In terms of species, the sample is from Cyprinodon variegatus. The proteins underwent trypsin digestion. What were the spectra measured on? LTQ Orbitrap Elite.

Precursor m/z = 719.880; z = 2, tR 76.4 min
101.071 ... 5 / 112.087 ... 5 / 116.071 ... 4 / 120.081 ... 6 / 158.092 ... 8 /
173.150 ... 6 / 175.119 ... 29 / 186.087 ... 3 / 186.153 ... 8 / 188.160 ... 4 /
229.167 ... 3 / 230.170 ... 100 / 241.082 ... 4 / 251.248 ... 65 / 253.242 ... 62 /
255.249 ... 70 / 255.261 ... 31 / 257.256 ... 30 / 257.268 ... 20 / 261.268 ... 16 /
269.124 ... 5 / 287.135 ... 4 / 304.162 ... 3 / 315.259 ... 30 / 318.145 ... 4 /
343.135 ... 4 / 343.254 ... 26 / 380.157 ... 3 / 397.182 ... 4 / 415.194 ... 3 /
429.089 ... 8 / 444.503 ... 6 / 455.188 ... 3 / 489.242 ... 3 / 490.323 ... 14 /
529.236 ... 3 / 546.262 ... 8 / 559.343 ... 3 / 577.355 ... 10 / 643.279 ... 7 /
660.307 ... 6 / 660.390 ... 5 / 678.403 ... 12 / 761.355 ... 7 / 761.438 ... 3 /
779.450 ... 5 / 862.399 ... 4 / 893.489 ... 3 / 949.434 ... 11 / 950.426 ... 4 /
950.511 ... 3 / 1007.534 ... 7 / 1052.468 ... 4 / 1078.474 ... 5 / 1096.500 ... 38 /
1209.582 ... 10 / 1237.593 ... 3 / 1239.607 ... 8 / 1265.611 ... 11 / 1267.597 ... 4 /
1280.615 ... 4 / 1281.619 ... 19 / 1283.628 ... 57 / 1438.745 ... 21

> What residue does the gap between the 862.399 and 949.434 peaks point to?
Difference 87.035, in line with serine (S) (residue mass 87.032).

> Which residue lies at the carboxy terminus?
Arginine (R).

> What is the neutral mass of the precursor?
With 1.00728 as the proton mass, (m/z − 1.00728) × 2 = 1437.745 Da.

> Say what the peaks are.
mz,ion
230.170,intact tag
1096.500,y10
315.259,a1
175.119,y1
343.254,b1
1438.745,precursor
490.323,b2
678.403,b4
949.434,y9
577.355,b3
158.092,y1-NH3
546.262,y5
1007.534,b8
643.279,y6-NH3
761.355,y7
120.081,imm(F)
660.307,y6
660.390,b4-H2O
779.450,b5
101.071,imm(Q)
112.087,imm(R-NH3)
862.399,y8
287.135,y2-NH3
489.242,y4
415.194,y3-NH3
761.438,b5-H2O
559.343,b3-H2O
529.236,y5-NH3
304.162,y2
893.489,b6
950.511,b7

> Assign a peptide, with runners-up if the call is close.
* (tmt)-IFSTTNGGQER (confidence 0.99)